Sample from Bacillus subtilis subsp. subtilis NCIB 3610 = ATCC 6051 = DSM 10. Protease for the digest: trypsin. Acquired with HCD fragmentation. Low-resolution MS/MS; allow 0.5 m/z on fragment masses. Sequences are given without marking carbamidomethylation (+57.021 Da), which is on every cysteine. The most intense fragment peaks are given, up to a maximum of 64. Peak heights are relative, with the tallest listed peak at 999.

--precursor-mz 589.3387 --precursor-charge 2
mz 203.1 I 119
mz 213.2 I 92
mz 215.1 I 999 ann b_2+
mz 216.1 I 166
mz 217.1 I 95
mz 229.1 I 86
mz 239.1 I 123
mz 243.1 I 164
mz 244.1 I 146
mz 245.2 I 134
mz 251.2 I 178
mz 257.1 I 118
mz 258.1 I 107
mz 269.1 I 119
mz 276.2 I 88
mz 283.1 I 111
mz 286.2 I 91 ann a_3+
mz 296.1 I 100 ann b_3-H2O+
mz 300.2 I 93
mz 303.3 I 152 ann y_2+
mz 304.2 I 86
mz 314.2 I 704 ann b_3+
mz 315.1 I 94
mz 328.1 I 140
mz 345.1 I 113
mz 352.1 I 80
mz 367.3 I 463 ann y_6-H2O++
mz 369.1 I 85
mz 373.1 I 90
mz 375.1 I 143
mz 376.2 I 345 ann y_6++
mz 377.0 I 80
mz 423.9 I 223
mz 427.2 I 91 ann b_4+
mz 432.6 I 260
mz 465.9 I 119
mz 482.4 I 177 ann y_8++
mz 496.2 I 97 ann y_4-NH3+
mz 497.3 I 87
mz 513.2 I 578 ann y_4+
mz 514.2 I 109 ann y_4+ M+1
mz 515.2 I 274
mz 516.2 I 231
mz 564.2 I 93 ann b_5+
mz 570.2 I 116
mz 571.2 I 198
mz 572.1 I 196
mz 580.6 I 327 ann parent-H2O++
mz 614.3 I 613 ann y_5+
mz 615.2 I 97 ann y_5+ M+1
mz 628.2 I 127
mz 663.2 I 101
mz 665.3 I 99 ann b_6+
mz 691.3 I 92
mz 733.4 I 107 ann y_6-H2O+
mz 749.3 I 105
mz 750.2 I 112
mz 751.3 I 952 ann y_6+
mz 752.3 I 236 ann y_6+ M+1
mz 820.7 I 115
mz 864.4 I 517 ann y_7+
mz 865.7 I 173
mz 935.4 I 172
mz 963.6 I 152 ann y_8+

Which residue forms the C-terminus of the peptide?
Arginine, i.e. R.

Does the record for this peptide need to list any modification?
No, there is none to report.

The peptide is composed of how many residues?
The peptide has 10 residues.

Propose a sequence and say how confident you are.
DVVIHTPLQR, very strong

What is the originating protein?
L-threonine dehydratase biosynthetic IlvA (ilvA, P37946), residues 25 to 34.

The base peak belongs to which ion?
The identity of the m/z 215.1 peak is b_2+: the first 2 residues (DV), charge 1+.

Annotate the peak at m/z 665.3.
Ion b_6+ is the peak at m/z 665.3: the first 6 residues (DVVIHT), charge 1+.